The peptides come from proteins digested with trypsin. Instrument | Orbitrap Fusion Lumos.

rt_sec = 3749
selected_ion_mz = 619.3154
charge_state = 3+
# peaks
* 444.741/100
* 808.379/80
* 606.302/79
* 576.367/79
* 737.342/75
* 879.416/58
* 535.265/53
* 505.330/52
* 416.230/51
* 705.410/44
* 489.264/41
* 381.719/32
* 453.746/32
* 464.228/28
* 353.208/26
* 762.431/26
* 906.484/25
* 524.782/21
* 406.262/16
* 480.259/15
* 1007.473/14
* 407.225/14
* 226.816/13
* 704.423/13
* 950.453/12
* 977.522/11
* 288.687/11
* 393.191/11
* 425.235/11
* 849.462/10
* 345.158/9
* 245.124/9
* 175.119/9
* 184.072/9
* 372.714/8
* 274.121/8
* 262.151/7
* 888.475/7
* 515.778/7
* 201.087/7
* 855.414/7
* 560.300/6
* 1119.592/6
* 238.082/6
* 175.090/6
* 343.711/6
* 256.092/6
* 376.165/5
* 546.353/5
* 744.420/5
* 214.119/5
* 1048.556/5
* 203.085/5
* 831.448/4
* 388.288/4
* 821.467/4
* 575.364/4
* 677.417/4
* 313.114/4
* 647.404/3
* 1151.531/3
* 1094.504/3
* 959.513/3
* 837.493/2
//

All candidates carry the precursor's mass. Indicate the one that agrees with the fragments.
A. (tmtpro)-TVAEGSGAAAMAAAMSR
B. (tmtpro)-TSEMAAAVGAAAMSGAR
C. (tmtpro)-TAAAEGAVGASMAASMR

Choice A ((tmtpro)-TVAEGSGAAAMAAAMSR). Matched b and y ion counts: 23 for A, 2 for B and 5 for C.

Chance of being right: 99%
Identified fragments:
y1	175.119
y2	262.151
y3	393.191
y4	464.228
y5	535.265
y6	606.302
y7	737.342
y8	808.379
y9	879.416
y10	950.453
y11	1007.473
y12	1094.504
y13	1151.531
b1	406.262
b2	505.330
b3	576.367
b4	705.410
b5	762.431
b6	849.462
b7	906.484
b8	977.522
b9	1048.556
b10	1119.592
y2-NH3	245.124
y3-NH3	376.165
b5-H2O	744.420
b6-H2O	831.448
b7-H2O	888.475
b8-H2O	959.513
a4	677.417
a6	821.467
internal AM-CO	175.090
internal AE	201.087
internal AM	203.085
internal AAA	214.119
internal AAM	274.121
internal AAAM	345.158